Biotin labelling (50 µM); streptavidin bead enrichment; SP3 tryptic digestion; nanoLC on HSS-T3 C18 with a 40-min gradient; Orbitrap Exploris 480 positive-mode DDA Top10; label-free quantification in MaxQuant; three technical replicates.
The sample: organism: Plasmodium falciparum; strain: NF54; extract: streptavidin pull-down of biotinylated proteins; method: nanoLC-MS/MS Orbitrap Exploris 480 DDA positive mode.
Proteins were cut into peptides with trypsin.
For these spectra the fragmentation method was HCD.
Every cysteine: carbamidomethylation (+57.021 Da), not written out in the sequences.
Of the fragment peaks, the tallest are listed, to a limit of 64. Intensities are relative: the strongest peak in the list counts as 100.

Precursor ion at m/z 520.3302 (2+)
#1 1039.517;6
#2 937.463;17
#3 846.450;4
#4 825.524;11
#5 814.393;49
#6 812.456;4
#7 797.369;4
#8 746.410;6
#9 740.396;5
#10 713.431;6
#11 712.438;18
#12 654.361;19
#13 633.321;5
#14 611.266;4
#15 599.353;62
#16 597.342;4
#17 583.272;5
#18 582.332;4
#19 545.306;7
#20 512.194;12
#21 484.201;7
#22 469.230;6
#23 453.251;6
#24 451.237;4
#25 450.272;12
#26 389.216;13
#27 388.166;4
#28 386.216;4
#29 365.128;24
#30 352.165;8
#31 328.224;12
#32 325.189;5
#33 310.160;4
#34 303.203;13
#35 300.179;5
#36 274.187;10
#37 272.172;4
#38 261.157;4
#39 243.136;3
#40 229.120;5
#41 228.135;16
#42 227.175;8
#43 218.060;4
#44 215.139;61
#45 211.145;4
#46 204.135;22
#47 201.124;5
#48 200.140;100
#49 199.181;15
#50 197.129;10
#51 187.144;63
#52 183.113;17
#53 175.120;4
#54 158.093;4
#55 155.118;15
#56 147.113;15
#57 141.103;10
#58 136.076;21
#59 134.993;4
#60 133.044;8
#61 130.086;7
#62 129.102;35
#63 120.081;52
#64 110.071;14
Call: TLIIPLNQK (98%)
Elemental formula: C48H86N12O13 | Precursor error: +2.0 ppm | Intensity explained: 35% | Backbone bonds with an ion: 5 of 8 | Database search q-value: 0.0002 | Order not fixed by the main ion series: T1-L2, P5-L6, N7-Q8
Fragment matches:
147.113	y1
389.216	y3
599.353	y5
300.179	y5^2+
712.438	y6
825.524	y7
215.139	b2
328.224	b3
129.102	y1-H2O
130.086	y1-NH3
582.332	y5-NH3
197.129	b2-H2O
187.144	a2
325.189	internal PLN